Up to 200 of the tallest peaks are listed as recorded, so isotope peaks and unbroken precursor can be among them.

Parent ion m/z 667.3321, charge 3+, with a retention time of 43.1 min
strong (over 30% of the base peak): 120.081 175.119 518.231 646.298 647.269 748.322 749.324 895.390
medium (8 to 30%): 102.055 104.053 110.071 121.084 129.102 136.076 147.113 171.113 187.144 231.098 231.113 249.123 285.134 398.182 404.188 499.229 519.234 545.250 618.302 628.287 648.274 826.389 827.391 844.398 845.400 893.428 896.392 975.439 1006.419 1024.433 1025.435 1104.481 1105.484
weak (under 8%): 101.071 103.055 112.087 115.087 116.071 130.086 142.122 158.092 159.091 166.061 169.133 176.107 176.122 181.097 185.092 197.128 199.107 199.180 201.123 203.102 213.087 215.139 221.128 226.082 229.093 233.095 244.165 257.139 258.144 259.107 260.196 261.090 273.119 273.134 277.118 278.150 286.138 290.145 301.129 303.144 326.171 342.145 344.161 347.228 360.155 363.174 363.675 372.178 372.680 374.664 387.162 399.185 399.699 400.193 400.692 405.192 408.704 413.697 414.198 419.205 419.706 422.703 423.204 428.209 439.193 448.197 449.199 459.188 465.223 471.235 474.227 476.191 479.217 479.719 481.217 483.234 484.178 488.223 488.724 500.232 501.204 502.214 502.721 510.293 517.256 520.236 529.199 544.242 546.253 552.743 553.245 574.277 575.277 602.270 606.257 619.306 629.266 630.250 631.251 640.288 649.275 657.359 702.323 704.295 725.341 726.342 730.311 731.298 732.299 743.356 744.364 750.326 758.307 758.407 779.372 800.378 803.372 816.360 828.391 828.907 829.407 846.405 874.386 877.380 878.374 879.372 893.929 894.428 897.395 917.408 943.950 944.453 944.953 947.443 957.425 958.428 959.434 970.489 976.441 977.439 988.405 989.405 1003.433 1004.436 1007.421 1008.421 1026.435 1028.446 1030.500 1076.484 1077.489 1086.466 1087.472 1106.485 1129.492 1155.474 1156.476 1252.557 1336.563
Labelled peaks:
147.113 → y1 +K
260.196 → y2 +L
347.228 → y3 +S
510.293 → y4 +Y
657.359 → y5 +F
758.407 → y6 +T
970.489 → y8 +PD
779.372 → y13^2+
828.907 → y14^2+ +V
893.428 → y15^2+ +E
943.950 → y16^2+ +T
215.139 → b2 +IT
1030.500 → b9
129.102 → y1-H2O
130.086 → y1-NH3
197.128 → b2-H2O
326.171 → b3-H2O
187.144 → a2
102.055 → E immonium
104.053 → M immonium
112.087 → R-NH3 immonium
120.081 → F immonium
136.076 → Y immonium
121.084 → F immonium 13C
829.407 → y14^2+ 13C
893.929 → y15^2+ 13C
894.428 → y15^2+ 13C2
944.453 → y16^2+ 13C
944.953 → y16^2+ 13C2
Match: ITEVARMDNPDTFYSLK
Posterior probability: 0.99
Close rivals: none in contention
Calculated mass: 1998.9721 Da; Error: +1.2 ppm; Share of listed intensity explained: 21%; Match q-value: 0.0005; Precursor neutral mass: 1998.974 Da; Residues whose order the peaks leave open: A5-N9, P10-D11
Probable second peptide in the scan: TPYHFPTMEFTENNDR (3+), giving y1 175.119, b2 199.107, y2 290.145, y3 404.188, b4 499.229, y4 518.231, b5 646.298, b6 743.356, y6 748.322, b7 844.398, y7 895.390, b8 975.439, y8 1024.433, b9 1104.481, y9 1155.474

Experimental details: The peptides come from proteins digested with trypsin. Mass spectrometer used: Q Exactive HF-X.